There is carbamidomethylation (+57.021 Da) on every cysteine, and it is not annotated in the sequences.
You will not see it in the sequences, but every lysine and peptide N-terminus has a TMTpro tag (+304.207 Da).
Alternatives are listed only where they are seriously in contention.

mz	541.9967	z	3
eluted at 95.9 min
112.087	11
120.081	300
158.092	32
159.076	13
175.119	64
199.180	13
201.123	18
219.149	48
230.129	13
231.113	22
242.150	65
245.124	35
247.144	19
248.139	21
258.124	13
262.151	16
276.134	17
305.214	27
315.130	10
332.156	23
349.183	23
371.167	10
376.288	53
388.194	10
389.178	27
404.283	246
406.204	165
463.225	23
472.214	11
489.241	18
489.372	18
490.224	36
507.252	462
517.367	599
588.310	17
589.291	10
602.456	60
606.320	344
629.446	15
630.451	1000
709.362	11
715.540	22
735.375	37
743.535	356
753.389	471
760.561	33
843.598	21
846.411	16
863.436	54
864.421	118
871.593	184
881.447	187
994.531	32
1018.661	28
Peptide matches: {"VLLLQFVTGSSR": 0.99}
Calculated monoisotopic mass: 1622.9680 Da
Precursor mass error: +0.1 ppm
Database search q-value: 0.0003
From protein: E3 ubiquitin-protein ligase HACE1 (Hace1, D3ZBM7)
Location: 829-840
Taxon: Rattus norvegicus
Neutral mass: 1622.968 Da
Order taken from the database: none
Assignments: 112.087 immonium R-17, 120.081 immonium F, 158.092 y1-17, 159.076 int. TG, 175.119 y1, 201.123 int. VT, 219.149 int. FV-28, 242.150 int. LQ, 245.124 y2-17, 247.144 int. FV, 248.139 int. QF-28, 262.151 y2, 276.134 int. QF, 305.214 cleaved tag, 332.156 y3-17, 349.183 y3, 376.288 a1, 388.194 y4-18, 389.178 y4-17, 404.283 b1, 406.204 y4, 489.241 y5-18, 489.372 a2, 490.224 y5-17, 507.252 y5, 517.367 b2, 588.310 y6-18, 589.291 y6-17, 602.456 a3, 606.320 y6, 630.451 b3, 715.540 a4, 735.375 y7-18, 743.535 b4, 753.389 y7, 843.598 a5, 863.436 y8-18, 864.421 y8-17, 871.593 b5, 881.447 y8, 994.531 y9, 1018.661 b6

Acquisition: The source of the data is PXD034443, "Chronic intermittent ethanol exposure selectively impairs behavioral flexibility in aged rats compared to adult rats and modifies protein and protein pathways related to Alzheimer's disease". The sample analysed here came from Rattus norvegicus. Sample conditions: material: hippocampus; time: aged (70 weeks old at start); tmt mix: ethanol gavage and water gavage rats; fraction: 13. enzyme=trypsin. Instrument for these spectra: Q Exactive HF.